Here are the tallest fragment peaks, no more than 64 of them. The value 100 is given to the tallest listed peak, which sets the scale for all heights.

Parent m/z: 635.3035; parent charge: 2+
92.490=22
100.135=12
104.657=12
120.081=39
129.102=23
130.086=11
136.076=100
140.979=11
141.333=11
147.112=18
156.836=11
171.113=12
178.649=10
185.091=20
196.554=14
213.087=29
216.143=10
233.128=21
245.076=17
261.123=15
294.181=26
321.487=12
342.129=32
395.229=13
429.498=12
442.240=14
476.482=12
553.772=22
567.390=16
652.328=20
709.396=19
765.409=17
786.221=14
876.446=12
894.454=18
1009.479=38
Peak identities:
y1: 147.112
y2: 294.181
y3: 395.229
y5: 652.328
y6: 765.409
y7: 894.454
y8: 1009.479
y9^2: 553.772
b2: 261.123
y1-H2O: 129.102
y1-NH3: 130.086
y7-H2O: 876.446
a2: 233.128
PD-CO internal: 185.091
PD internal: 213.087
DE internal: 245.076
PDE internal: 342.129
F immonium: 120.081
Y immonium: 136.076
Hits:
#1 YPDELEQTFK | almost certain
Modifications: none
Molecular formula: C58H84N12O20
Monoisotopic mass: 1268.5925 Da
Error: -0.0 ppm
Intensity explained: 69%
Bonds covered: 8 of 9
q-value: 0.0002
Protein: Eukaryotic translation elongation factor 1 gamma (EEF1G, A0A671VRW6)
Position in protein: 340-349
Species: Sparus aurata
Residues the ladder does not order: E6-Q7

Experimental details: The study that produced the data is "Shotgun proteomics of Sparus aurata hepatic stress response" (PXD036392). Sample: Sparus aurata. The proteins underwent trypsin digestion. Acquisition instrument: Q Exactive.